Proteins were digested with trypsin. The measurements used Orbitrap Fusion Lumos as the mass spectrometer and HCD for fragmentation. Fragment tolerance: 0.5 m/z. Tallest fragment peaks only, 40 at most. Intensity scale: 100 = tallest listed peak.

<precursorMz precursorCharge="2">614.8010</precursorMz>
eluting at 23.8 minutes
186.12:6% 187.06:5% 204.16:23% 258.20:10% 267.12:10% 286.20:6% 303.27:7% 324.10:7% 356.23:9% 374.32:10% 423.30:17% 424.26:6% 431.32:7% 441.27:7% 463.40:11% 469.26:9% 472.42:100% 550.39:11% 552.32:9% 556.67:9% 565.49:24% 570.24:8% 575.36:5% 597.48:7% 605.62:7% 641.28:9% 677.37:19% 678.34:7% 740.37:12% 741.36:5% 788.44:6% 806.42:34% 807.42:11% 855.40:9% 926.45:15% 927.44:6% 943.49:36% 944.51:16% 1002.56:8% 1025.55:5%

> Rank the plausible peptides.
VWHETSDAVGK (high)

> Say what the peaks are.
- y2-H2O, 186.12
- y2, 204.16
- a2, 258.20
- y3, 303.27
- y4-H2O, 356.23
- y4, 374.32
- b3, 423.30
- b3 isotope, 424.26
- y9-H2O²⁺, 463.40
- y9²⁺, 472.42
- b4, 552.32
- y10²⁺, 565.49
- y7, 677.37
- y7 isotope, 678.34
- b6, 740.37
- b6 isotope, 741.36
- y8-H2O, 788.44
- y8, 806.42
- y8 isotope, 807.42
- b7, 855.40
- b8, 926.45
- b8 isotope, 927.44
- y9, 943.49
- y9 isotope, 944.51
- b9, 1025.55

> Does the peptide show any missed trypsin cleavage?
No, none.

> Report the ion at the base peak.
The identity of the m/z 472.42 peak is y9²⁺: the last 9 residues (HETSDAVGK), charge 2+.

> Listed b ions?
b3, b4, b6, b7, b8 and b9.